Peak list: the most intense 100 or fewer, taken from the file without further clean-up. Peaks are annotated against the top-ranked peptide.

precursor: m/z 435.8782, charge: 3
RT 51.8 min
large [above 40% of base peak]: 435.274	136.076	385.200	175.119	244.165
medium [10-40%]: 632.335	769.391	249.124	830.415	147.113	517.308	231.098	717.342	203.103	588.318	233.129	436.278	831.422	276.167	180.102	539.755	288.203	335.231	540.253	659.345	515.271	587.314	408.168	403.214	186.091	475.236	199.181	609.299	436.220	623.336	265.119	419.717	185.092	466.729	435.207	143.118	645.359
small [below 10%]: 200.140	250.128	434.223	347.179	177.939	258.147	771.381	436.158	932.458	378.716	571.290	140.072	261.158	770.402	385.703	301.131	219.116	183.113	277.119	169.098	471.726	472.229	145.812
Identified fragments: immonium Y 136.076, y(7)^2+ 385.200, y(1) 175.119, y(6) 632.335, y(7) 769.391, a(2) 249.124, y(5) 517.308, y(8)^2+ 466.729, a(2) isotope 250.128, y(8) 932.458, y(7)^2+ isotope 385.703, b(2) 277.119
ID: FEPYHDSALAR (99%)
Calculated mass: 1304.6149 Da; Error: -1.7 ppm; Matched intensity: 30%; Cleavages seen: 6 of 10; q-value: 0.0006; Organism: Mus musculus

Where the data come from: Origin (species): Mus musculus. The protein sample was treated with trypsin for digestion. Peptides were fragmented with HCD and the spectra were recorded on Orbitrap Exploris 480.